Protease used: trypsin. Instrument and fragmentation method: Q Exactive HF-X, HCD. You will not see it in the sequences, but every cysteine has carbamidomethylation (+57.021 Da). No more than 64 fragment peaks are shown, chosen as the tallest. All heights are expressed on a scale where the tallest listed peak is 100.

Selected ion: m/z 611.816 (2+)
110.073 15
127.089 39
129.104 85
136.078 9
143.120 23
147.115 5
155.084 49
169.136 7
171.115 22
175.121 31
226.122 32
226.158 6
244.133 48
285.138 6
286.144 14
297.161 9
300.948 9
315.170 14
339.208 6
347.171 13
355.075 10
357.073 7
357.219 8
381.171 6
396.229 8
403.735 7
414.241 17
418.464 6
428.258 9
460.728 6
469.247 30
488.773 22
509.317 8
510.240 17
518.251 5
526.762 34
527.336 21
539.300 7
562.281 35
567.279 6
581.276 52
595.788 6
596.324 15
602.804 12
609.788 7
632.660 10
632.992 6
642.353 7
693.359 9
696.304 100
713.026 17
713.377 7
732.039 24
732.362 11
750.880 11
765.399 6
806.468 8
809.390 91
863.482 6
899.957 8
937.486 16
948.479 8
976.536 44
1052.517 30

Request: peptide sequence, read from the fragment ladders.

Precursor m/z = 611.816, charge = 2+, neutral mass = 1221.617 Da.

y series, reading in from the C-terminus, initial value water plus a proton (19.018):
y1 175.121: +156.103 = R
y3 347.171: +172.050 = possibly D + G (order not shown)
y4 510.240: +163.069 = Y
y5 581.276: +71.036 = A
y6 696.304: +115.028 = D
y7 809.390: +113.086 = L/I
y8 937.486: +128.096 = K
y9 1052.517: +115.031 = D
From the last y ion to the intact peptide (MH+): 170.11 = possibly A + V, or G + L/I (order not shown)

b series, read from the N-terminus, starting from a proton (1.007):
b2 171.115: +170.108 = possibly A + V, or G + L/I (order not shown)
b3 286.144: +115.029 = D
b4 414.241: +128.097 = K
b6 642.353: +228.112 = possibly D + L/I, or E + V, or M + P (order not shown)

That gives [170.108]DKLDAY[172.050]R; these steps do not settle the rest. Read L as L or I.

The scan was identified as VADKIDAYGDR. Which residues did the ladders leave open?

170.108 = VA (calculated 170.106)
172.050 = GD (calculated 172.048)
Its calculated mass is 1221.599 Da, and the precursor gives 1221.617.

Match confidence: 99%
Peak assignments:
| m/z | ion |
|---|---|
| 175.121 | y1 |
| 347.171 | y3 |
| 510.240 | y4 |
| 581.276 | y5 |
| 696.304 | y6 |
| 809.390 | y7 |
| 937.486 | y8 |
| 469.247 | y8^2 |
| 1052.517 | y9 |
| 526.762 | y9^2 |
| 562.281 | y10^2 |
| 171.115 | b2 |
| 286.144 | b3 |
| 414.241 | b4 |
| 642.353 | b6 |
| 518.251 | y9-NH3^2 |
| 396.229 | b4-H2O |
| 509.317 | b5-H2O |
| 143.120 | a2 |
| 602.804 | precursor-H2O^2 |
| 244.133 | DK internal |
| 315.170 | ADK internal |
| 357.219 | DKI internal |
| 428.258 | ADKI internal |
| 136.078 | immonium Y |